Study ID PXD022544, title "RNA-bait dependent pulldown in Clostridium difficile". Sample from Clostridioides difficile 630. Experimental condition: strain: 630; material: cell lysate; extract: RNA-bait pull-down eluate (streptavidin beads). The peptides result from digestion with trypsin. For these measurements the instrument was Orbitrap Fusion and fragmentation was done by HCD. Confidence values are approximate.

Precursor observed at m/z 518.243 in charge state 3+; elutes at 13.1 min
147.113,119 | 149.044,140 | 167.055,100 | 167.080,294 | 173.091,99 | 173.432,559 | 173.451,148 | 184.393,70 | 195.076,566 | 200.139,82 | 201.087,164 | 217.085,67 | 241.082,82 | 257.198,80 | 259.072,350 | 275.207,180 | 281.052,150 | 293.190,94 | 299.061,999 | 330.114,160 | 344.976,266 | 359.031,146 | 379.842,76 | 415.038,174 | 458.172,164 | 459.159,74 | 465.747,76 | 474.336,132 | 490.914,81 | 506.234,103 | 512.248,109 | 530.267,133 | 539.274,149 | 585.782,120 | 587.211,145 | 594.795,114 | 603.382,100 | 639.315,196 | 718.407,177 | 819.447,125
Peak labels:
147.113 → y1 +K
275.207 → y2 +K
474.336 → y4 +AK
603.382 → y5 +E
718.407 → y6 +D
819.447 → y7 +T
539.274 → y9²⁺ +EE
639.315 → y11²⁺ +AE
257.198 → y2-H2O
293.190 → y5-H2O²⁺
465.747 → y8-H2O²⁺
530.267 → y9-H2O²⁺
594.795 → y10-H2O²⁺
259.072 → b2-NH3
330.114 → b3-NH3
458.172 → b4-H2O
587.211 → b5-H2O
Peptide call: QM(+15.99)AEEETDEAKKK (0.99)
PTMs: oxidation on M2
Molecular formula: C62H105N17O27S
Calculated monoisotopic mass: 1551.7087 Da
Matched intensity: 35%
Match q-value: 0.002